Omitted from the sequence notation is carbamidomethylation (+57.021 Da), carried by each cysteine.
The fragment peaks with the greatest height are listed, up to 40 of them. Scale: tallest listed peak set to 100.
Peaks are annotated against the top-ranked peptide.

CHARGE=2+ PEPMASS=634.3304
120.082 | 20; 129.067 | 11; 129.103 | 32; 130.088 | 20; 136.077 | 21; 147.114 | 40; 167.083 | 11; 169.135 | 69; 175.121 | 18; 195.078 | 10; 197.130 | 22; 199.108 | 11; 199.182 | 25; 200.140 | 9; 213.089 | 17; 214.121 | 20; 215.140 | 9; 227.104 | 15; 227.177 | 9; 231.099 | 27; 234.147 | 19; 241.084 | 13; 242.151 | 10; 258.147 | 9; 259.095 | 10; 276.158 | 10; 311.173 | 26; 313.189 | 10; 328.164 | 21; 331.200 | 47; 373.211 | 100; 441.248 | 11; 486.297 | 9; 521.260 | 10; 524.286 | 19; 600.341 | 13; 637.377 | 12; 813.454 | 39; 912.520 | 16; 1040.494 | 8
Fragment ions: y1 (147.11), y2 (276.16), y3 (373.21), y4 (486.30), y5 (600.34), y7 (813.45), y8 (912.52), b2 (259.10), y1-H2O (129.10), y1-NH3 (130.09), y2-H2O (258.15), b2-H2O (241.08), a2 (231.10), internal PVN (311.17), internal VNV (313.19), internal NVN (328.16), internal NVNI (441.25), internal PVNVN (524.29)
Peptide: EEPVNVNIPEK
Probability correct: 0.99
Molecular formula: C55H90N14O20
Calculated mass: 1266.6456 Da
Mass error: +0.5 ppm
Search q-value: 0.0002
Protein: Lysine-specific demethylase RSBN1L (RSBN1L, Q6PCB5)
Protein's organism: Homo sapiens
Neutral mass: 1266.646 Da
Order not shown by the fragments: N5-V6

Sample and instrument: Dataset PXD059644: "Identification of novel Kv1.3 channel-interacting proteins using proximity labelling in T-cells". This one is from Homo sapiens. Experimental condition: strain: Jurkat clone E6-1; material: cells; medium: RPMI-1640 with 10% FBS. Protease used: trypsin. Measurements were performed with Q Exactive as the instrument. Peaks come from MaxQuant's processed lists, in which most multiply charged fragments are given as 1+.